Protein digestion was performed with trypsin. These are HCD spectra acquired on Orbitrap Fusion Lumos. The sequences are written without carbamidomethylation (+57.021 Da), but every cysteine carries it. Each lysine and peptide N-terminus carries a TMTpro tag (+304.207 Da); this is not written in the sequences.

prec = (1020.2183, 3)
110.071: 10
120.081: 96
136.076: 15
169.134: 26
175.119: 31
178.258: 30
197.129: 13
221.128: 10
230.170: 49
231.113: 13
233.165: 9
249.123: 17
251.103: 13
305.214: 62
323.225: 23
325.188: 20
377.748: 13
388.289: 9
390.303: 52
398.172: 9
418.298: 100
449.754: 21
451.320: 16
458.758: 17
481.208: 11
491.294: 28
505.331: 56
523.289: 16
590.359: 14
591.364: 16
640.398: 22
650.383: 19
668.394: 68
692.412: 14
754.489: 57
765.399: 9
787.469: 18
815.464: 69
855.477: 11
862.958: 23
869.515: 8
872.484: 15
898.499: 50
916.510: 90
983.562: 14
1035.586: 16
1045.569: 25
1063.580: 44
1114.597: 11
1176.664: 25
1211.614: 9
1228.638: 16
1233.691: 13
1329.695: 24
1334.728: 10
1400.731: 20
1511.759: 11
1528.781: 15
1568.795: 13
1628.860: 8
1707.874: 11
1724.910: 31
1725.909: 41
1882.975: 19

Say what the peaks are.
175.119 is y1+ +R | 754.489 is y3+ +FK | 377.748 is y3++ | 869.515 is y4+ +D | 983.562 is y5+ +N | 1114.597 is y6+ +M | 1228.638 is y7+ +N | 1329.695 is y8+ +T | 1400.731 is y9+ +A | 1528.781 is y10+ +Q | 1724.910 is y12+ +PV | 862.958 is y12++ | 1882.975 is y14+ +GT | 418.298 is b1+ +I | 505.331 is b2+ +S | 668.394 is b3+ +Y | 815.464 is b4+ +F | 916.510 is b5+ +T | 1063.580 is b6+ +F | 1176.664 is b7+ +I | 1233.691 is b8+ +G | 1334.728 is b9+ +T | 1211.614 is y7-NH3+ | 1511.759 is y10-NH3+ | 1707.874 is y12-NH3+ | 650.383 is b3-H2O+ | 898.499 is b5-H2O+ | 1045.569 is b6-H2O+ | 390.303 is a1+ | 640.398 is a3+ | 787.469 is a4+ | 1035.586 is a6+ | 169.134 is internal-PV-CO | 197.129 is internal-PV | 221.128 is internal-FT-CO | 231.113 is internal-FT-H2O | 249.123 is internal-FT | 251.103 is internal-SY | 325.188 is internal-PVQ | 398.172 is internal-SYF | 120.081 is F immonium | 136.076 is Y immonium | 305.214 is whole tag | 1725.909 is y12+ 13C

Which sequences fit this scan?
ISYFTFIGTPVQATNMNDFKR
Chance of being right: 0.99

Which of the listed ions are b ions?
b1, b2, b3, b4, b5, b6, b7, b8 and b9.

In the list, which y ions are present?
y1, y3, y4, y5, y6, y7, y8, y9, y10, y12 and y14.